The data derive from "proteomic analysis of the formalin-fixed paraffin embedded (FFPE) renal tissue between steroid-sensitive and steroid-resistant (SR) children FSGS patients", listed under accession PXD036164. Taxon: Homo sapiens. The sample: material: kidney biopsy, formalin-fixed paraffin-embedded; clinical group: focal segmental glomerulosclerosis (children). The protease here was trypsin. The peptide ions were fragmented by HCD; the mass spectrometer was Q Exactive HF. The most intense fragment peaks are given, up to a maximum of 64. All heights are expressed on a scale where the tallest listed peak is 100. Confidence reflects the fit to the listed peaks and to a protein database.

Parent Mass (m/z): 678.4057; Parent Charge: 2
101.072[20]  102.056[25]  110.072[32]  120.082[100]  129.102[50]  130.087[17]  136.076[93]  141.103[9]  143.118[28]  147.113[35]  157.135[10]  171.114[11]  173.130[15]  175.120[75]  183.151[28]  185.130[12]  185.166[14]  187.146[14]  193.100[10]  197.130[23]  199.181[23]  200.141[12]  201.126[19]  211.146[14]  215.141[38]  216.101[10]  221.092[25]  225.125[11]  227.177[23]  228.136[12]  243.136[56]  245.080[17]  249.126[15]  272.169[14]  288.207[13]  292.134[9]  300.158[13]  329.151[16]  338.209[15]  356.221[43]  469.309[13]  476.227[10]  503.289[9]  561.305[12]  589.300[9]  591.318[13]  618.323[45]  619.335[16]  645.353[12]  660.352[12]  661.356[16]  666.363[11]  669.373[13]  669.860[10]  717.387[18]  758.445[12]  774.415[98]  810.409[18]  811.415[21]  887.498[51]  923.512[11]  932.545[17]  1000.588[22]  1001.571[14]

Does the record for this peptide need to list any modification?
No, nothing to report.

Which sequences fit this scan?
ELLLLGVGSEAVR (confidence 99%)

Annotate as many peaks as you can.
102.056 [a1], 175.120 [y1], 215.141 [a2], 225.125 [b2-18], 243.136 [b2], 300.158 [internal EAV], 338.209 [b3-18], 356.221 [b3], 469.309 [b4], 561.305 [y5], 618.323 [y6], 717.387 [y7], 774.415 [y8], 887.498 [y9], 1000.588 [y10]

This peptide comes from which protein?
von Willebrand factor A domain-containing protein 2 (VWA2, Q5GFL6), residues 472 to 484.

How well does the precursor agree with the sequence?
Against the calculated m/z of 678.3983, the error is +10.9 ppm.